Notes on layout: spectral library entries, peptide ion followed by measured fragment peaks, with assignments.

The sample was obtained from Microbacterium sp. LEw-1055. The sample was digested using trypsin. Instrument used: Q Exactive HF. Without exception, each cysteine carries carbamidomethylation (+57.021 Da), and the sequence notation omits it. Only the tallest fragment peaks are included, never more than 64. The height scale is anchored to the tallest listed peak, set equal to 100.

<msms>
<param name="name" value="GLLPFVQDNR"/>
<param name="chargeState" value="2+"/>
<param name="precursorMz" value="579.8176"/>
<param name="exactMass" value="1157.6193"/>
<mz_values>86.097 113.781 143.118 171.113 217.133 245.129 289.162 301.141 532.247 631.319 778.379 875.439</mz_values>
<intensity_values>100 8 38 14 28 11 26 25 12 16 12 29</intensity_values>
<label>"Imm-L/I" "" "a2" "b2" "int. PF-CO" "int. PF" "y2" "" "y4" "y5" "y6" "y7"</label>
</msms>
Certainty: 99%